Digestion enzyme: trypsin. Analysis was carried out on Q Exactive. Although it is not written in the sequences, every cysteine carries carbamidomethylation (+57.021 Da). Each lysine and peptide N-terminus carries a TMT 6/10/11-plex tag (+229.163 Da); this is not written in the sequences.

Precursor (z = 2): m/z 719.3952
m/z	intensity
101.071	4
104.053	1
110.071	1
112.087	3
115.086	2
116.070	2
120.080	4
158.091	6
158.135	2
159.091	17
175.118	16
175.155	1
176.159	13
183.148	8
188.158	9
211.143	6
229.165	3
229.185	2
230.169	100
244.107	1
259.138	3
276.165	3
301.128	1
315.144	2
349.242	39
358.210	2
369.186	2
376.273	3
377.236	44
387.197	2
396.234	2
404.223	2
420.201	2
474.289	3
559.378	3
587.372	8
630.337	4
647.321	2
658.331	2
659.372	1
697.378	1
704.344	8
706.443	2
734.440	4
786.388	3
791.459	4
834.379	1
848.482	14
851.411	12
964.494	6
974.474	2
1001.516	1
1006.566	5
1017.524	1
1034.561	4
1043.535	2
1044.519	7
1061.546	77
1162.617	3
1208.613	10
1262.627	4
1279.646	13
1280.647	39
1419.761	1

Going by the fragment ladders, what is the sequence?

The precursor ion at m/z 719.3952 carries charge 2+, so its neutral mass is 1436.776 Da.

Stepping through the y ions from the C-terminus, beginning from water plus a proton (19.018):
y1 175.118: +156.100 = R
y2 276.165: +101.047 = T
y3 404.223: +128.058 = Q
y5 647.321: +243.098 = possibly D + Q, or E + N, or G + W
y6 704.344: +57.023 = G
y7 851.411: +147.067 = F
y8 964.494: +113.083 = L/I
y9 1061.546: +97.052 = P
What remains between the final y ion and the whole peptide (MH+)? 376.24 = F with the terminal +229.16

b ladder (N-terminus first), start = proton (1.007):
b1 377.236: +376.229 = F with the terminal +229.16
b2 474.289: +97.053 = P
b3 587.372: +113.083 = L/I
b4 734.440: +147.068 = F
b5 791.459: +57.019 = G
b6 848.482: +57.023 = G
b7 1034.561: +186.079 = W
b8 1162.617: +128.056 = Q
(MH+ - H2O) less the final b ion: 257.16 = possibly R + T

The assignment is FPLFGGWQTR, and calculation gives its mass as 1436.777 Da. The ladders do not distinguish L from I.

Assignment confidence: 99%
Assigned peaks: [(101.07, "imm(Q)"), (112.09, "imm(R-NH3)"), (120.08, "imm(F)"), (158.09, "y1-NH3"), (159.09, "imm(W)"), (175.12, "y1"), (183.15, "int. PL-CO"), (211.14, "int. PL"), (230.17, "tag ion"), (244.11, "int. GW"), (259.14, "y2-NH3"), (276.17, "y2"), (301.13, "int. GGW"), (315.14, "int. WQ"), (349.24, "a1"), (358.21, "int. PLF"), (377.24, "b1"), (387.20, "y3-NH3"), (404.22, "y3"), (474.29, "b2"), (559.38, "a3"), (587.37, "b3"), (647.32, "y5"), (658.33, "int. PLFGGW"), (704.34, "y6"), (706.44, "a4"), (734.44, "b4"), (791.46, "b5"), (834.38, "y7-NH3"), (848.48, "b6"), (851.41, "y7"), (964.49, "y8"), (1006.57, "a7"), (1034.56, "b7"), (1043.54, "y9-H2O"), (1044.52, "y9-NH3"), (1061.55, "y9"), (1162.62, "b8")]